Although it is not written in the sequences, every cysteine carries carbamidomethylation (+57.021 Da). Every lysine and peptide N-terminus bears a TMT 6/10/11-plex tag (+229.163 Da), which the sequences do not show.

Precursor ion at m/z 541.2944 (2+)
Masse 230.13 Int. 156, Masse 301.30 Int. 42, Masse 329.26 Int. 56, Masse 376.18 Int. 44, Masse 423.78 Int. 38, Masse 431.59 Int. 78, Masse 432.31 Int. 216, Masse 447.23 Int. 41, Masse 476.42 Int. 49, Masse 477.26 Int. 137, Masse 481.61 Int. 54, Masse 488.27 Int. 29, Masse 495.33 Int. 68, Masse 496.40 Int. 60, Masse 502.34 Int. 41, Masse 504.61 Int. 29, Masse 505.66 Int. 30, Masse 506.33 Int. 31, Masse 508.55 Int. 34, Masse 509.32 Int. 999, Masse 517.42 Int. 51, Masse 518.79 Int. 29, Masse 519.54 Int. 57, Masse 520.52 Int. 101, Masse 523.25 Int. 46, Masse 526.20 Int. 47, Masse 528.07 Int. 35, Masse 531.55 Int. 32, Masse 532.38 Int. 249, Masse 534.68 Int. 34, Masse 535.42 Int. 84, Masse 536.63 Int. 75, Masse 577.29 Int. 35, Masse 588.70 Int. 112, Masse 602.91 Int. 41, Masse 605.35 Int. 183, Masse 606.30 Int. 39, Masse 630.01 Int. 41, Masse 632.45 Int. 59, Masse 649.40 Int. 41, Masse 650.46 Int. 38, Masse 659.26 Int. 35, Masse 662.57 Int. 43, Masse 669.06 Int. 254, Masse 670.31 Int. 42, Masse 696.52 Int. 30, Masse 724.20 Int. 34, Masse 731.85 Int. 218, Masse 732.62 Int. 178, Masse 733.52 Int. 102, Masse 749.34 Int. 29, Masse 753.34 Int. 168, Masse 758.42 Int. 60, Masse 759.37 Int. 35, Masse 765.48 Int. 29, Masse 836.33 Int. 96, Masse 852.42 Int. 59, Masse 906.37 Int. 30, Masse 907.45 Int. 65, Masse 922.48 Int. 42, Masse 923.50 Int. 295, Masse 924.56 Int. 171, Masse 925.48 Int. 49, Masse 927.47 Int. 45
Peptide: VFESGSAR (prob. 99%)
PTMs: only the fixed ones | Elemental formula: C44[13C]4H77N12[15N]O15 | Monoisotopic mass: 1080.5767 Da | Precursor error: -2.2 ppm | Matched intensity: 22% | Cleavages seen: 6 of 7 | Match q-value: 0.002 | Precursor neutral mass: 1080.574 Da | Order not shown by the fragments: S4-G5
Assignments:
Masse 230.13 Int. 156 <y5-18^2>, Masse 301.30 Int. 42 <a1>, Masse 329.26 Int. 56 <b1>, Masse 376.18 Int. 44 <?>, Masse 423.78 Int. 38 <?>, Masse 431.59 Int. 78 <?>, Masse 432.31 Int. 216 <?>, Masse 447.23 Int. 41 <?>, Masse 476.42 Int. 49 <b2>, Masse 477.26 Int. 137 <y5>, Masse 481.61 Int. 54 <?>, Masse 488.27 Int. 29 <?>, Masse 495.33 Int. 68 <?>, Masse 496.40 Int. 60 <?>, Masse 502.34 Int. 41 <?>, Masse 504.61 Int. 29 <?>, Masse 505.66 Int. 30 <?>, Masse 506.33 Int. 31 <?>, Masse 508.55 Int. 34 <?>, Masse 509.32 Int. 999 <?>, Masse 517.42 Int. 51 <?>, Masse 518.79 Int. 29 <?>, Masse 519.54 Int. 57 <?>, Masse 520.52 Int. 101 <?>, Masse 523.25 Int. 46 <?>, Masse 526.20 Int. 47 <?>, Masse 528.07 Int. 35 <?>, Masse 531.55 Int. 32 <?>, Masse 532.38 Int. 249 <prec-18^2>, Masse 534.68 Int. 34 <?>, Masse 535.42 Int. 84 <?>, Masse 536.63 Int. 75 <?>, Masse 577.29 Int. 35 <a3>, Masse 588.70 Int. 112 <?>, Masse 602.91 Int. 41 <?>, Masse 605.35 Int. 183 <b3>, Masse 606.30 Int. 39 <?>, Masse 630.01 Int. 41 <?>, Masse 632.45 Int. 59 <?>, Masse 649.40 Int. 41 <?>, Masse 650.46 Int. 38 <?>, Masse 659.26 Int. 35 <?>, Masse 662.57 Int. 43 <?>, Masse 669.06 Int. 254 <?>, Masse 670.31 Int. 42 <?>, Masse 696.52 Int. 30 <?>, Masse 724.20 Int. 34 <?>, Masse 731.85 Int. 218 <?>, Masse 732.62 Int. 178 <?>, Masse 733.52 Int. 102 <?>, Masse 749.34 Int. 29 <b5>, Masse 753.34 Int. 168 <y7>, Masse 758.42 Int. 60 <?>, Masse 759.37 Int. 35 <?>, Masse 765.48 Int. 29 <?>, Masse 836.33 Int. 96 <b6>, Masse 852.42 Int. 59 <?>, Masse 906.37 Int. 30 <?>, Masse 907.45 Int. 65 <b7>, Masse 922.48 Int. 42 <?>, Masse 923.50 Int. 295 <?>, Masse 924.56 Int. 171 <?>, Masse 925.48 Int. 49 <?>, Masse 927.47 Int. 45 <?>

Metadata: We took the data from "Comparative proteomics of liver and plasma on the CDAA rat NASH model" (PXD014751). Source species: Rattus norvegicus. Rats were fed a choline-deficient L-amino acid-defined (CDAA) diet with cholesterol to induce NASH or a choline-supplemented (CSAA) control diet, and liver and plasma were profiled by TMT proteomics at 12 weeks to find fibrosis-predictive plasma biomarkers. Healthy and diseased animals were distributed equally across TMT plexes, and the results were integrated with liver RNA-Seq and histology. Experimental condition: strain: Han Wistar (RjHan:WI); time: 12 weeks on diet; diet: CDAA and CSAA animals mixed in one TMT plex. Cleavage enzyme: trypsin. Acquisition details: instrument Orbitrap Fusion Lumos, fragmentation CID. Expect fragment mass errors of up to 0.5 m/z.